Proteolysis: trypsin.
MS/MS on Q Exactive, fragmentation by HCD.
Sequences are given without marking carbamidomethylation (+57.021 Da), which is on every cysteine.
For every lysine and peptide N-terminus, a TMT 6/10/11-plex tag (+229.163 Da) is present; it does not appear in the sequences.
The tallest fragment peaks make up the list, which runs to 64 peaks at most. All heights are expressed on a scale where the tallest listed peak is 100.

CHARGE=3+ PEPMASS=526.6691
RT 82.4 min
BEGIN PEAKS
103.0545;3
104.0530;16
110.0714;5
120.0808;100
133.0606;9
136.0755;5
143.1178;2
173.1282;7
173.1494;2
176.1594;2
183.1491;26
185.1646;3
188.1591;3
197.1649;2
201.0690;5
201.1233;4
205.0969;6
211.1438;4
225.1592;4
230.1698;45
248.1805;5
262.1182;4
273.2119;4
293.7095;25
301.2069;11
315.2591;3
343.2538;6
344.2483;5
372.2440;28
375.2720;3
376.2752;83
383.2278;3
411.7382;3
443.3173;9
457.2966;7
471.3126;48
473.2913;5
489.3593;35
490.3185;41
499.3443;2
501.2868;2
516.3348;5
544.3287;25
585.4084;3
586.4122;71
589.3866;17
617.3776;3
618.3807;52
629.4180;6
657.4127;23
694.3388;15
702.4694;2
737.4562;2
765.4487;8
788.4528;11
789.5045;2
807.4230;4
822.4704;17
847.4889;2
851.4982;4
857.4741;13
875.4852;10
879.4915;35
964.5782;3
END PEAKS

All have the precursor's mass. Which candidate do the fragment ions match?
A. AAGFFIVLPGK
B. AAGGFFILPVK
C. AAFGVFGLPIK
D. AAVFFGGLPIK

Answer: D

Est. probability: 90%
Assignments:
120.08  Imm-F
183.15  int. LP-28
205.10  int. FG
211.14  int. LP
230.17  intact tag
262.12  int. FGG
273.21  a1
293.71  y3^2+
301.21  b1
344.25  a2
372.24  b2
376.28  y1
443.32  a3
471.31  b3
489.36  y2
586.41  y3
618.38  b4
737.46  a5
765.45  b5
822.47  b6
851.50  a7
879.49  b7